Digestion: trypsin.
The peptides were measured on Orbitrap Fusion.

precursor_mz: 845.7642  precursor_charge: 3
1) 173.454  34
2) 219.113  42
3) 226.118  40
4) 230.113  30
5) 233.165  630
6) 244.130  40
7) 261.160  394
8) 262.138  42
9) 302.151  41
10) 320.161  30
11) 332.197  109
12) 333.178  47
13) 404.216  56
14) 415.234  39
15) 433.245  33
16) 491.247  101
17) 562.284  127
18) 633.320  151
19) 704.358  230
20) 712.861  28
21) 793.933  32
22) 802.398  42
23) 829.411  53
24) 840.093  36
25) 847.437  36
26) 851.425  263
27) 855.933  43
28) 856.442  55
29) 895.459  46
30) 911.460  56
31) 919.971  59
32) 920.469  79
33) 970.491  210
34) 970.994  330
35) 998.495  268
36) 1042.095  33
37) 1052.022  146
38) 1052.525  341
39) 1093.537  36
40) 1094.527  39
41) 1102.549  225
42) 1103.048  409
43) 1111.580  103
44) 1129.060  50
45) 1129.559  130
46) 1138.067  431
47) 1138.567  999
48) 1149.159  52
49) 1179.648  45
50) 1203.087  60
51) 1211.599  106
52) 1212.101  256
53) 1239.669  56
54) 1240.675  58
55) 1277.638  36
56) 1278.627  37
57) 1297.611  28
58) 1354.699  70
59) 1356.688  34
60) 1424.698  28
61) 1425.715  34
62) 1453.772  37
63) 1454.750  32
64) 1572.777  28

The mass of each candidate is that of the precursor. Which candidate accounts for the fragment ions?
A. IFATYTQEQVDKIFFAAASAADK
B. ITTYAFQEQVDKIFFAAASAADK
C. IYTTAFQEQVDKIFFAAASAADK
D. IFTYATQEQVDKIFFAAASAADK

A
Matched b and y ions: 25 for A, 18 for B, 18 for C and 21 for D.

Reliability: firm, 99%
Annotated peaks: int. FA at 219.113, int. TQ at 230.113, a2 at 233.165, y2-H2O at 244.130, b2 at 261.160, y2 at 262.138, int. FAT-H2O at 302.151, int. FAT at 320.161, b3 at 332.197, y3 at 333.178, y4 at 404.216, b4-H2O at 415.234, b4 at 433.245, y5 at 491.247, y6 at 562.284, y7 at 633.320, y8 at 704.358, b12(2+) at 712.861, precursor-NH3(3+) at 840.093, y9 at 851.425, y16(2+) at 855.933, y16(2+) M+1 at 856.442, y17-NH3(2+) at 911.460, y17(2+) at 919.971, y17(2+) M+1 at 920.469, y18(2+) at 970.491, y18(2+) M+1 at 970.994, y10 at 998.495, y19(2+) at 1052.022, y19(2+) M+1 at 1052.525, b20-NH3(2+) at 1093.537, y20(2+) at 1102.549, y20(2+) M+1 at 1103.048, y11 at 1111.580, b21-NH3(2+) at 1129.060, y21-NH3(2+) at 1129.559, y21(2+) at 1138.067, y21(2+) M+1 at 1138.567, y22-NH3(2+) at 1203.087, y22(2+) at 1211.599, y22(2+) M+1 at 1212.101, y12 at 1239.669, y12 M+1 at 1240.675, y13 at 1354.699, b12 at 1424.698, y14 at 1453.772